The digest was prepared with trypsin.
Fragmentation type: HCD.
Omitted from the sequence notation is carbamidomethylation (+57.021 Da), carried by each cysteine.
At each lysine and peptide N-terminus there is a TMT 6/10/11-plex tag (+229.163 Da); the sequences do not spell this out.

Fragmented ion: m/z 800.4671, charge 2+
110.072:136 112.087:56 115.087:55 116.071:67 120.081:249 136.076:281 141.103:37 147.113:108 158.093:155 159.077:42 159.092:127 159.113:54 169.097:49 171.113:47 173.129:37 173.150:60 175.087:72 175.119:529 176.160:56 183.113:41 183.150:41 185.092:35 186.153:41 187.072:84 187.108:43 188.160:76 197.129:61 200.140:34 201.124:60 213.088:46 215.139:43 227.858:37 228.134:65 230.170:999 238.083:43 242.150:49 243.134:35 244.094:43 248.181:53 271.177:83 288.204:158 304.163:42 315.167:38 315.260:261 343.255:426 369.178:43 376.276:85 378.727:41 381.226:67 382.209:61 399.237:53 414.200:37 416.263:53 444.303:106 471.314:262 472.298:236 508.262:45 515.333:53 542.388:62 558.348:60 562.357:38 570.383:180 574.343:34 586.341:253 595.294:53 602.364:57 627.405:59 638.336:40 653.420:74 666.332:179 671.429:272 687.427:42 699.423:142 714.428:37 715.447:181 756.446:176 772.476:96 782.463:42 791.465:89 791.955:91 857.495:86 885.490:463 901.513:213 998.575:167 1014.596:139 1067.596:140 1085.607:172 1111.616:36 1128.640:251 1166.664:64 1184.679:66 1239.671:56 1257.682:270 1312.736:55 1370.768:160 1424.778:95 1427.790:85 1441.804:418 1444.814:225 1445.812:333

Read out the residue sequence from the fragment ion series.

Precursor m/z = 800.4671, charge = 2+, neutral mass = 1598.920 Da.

y-ion ladder, read starting at the C-terminus, from H2O plus a proton (19.018):
y1 175.119: +156.101 = R
y2 288.204: +113.085 = L/I
y3 416.263: +128.059 = Q
y4 515.333: +99.070 = V
y5 602.364: +87.031 = S
y6 715.447: +113.083 = L/I
y ion 901.513: +186.066 = maybe W, or A + D, or E + G; order not shown
y ion 1014.596: +113.083 = L/I
y ion 1128.640: +114.044 = N
y ion 1257.682: +129.042 = E
MH+ minus the last y ion: 342.24 = L/I with the terminal +229.16

b series, N-terminal end first, starting from the mass of a proton (1.007):
b1 343.255: +342.248 = L/I with the terminal +229.16
b2 472.298: +129.043 = E
b3 586.341: +114.043 = N
b4 699.423: +113.082 = L/I
b5 756.446: +57.023 = G
b6 885.490: +129.044 = E
b7 998.575: +113.085 = L/I
b8 1085.607: +87.032 = S
b9 1184.679: +99.072 = V
b10 1312.736: +128.057 = Q
Subtract the last b ion from the whole peptide (MH+, less water): 269.18 = maybe L/I + R; order not shown

Assigned peptide LENLGELSVQLR, theoretical mass 1598.919 Da. Note that the steps do not separate L from I.

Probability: 0.99
Explained peaks: y1+ 175.119 | y2+ 288.204 | y3+ 416.263 | y4+ 515.333 | y5+ 602.364 | y6+ 715.447 | y8+ 901.513 | y9+ 1014.596 | y10+ 1128.640 | y11+ 1257.682 | b1+ 343.255 | b2+ 472.298 | b3+ 586.341 | b4+ 699.423 | b5+ 756.446 | b6+ 885.490 | b7+ 998.575 | b8+ 1085.607 | b9+ 1184.679 | b10+ 1312.736 | y1-NH3+ 158.093 | y2-NH3+ 271.177 | y3-NH3+ 399.237 | y10-NH3+ 1111.616 | y11-H2O+ 1239.671 | b8-H2O+ 1067.596 | b9-H2O+ 1166.664 | a1+ 315.260 | a2+ 444.303 | a3+ 558.348 | a4+ 671.429 | a6+ 857.495 | precursor-H2O++ 791.465 | precursor-NH3++ 791.955 | internal GE-CO 159.077 | internal SV-CO 159.113 | internal SV-H2O 169.097 | internal LG 171.113 | internal LS-CO 173.129 | internal LS-H2O 183.113 | internal GE 187.072 | internal SV 187.108 | internal NL-CO 200.140 | internal LS 201.124 | internal EL-CO 215.139 | internal NL 228.134 | internal QL 242.150 | internal EL 243.134 | internal EN 244.094 | internal SVQ 315.167 | internal ENLG 414.200 | imm(R-NH3) 112.087 | tag ion 230.170